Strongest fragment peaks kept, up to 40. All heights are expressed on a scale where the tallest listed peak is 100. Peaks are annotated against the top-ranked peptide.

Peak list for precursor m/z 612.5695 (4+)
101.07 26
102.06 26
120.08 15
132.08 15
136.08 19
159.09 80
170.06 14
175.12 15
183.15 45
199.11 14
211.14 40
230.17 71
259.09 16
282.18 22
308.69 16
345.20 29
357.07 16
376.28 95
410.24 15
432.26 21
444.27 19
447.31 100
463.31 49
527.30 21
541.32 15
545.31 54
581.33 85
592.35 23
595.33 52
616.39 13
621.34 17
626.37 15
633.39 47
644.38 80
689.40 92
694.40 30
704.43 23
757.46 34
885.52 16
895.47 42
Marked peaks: 101.07 (imm(Q)), 102.06 (imm(E)), 159.09 (imm(W)), 230.17 (cleaved tag), 308.69 (y3-17^2), 376.28 (y1), 444.27 (b2), 447.31 (y2), 527.30 (b3-18), 545.31 (b3), 616.39 (a4), 626.37 (b4-18), 633.39 (y3), 644.38 (b4), 704.43 (y4), 757.46 (b5), 885.52 (b6)
Leading candidate: (tmt)-DVTVLQNTDGNNNEAWAK(tmt), probability 0.99
Formula: C99[13C]8H169N27[15N]2O36 | Mass error: -0.2 ppm | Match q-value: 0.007 | Protein: Lactotransferrin (LTF, P02788) | Observed mass: 2446.249 Da | Order not fixed by the main ion series: D1-V2, N7-E14

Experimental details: The sample was prepared from Homo sapiens. Sample conditions: run type: fraction series; material: corneal stroma tissue (surgical lenticule); clinical group: myopia; tmt channels: low myopia (3 pools) and high myopia (3 pools); fraction: fraction 5. The proteins underwent trypsin digestion. Instrument: Q Exactive (fragmentation by HCD).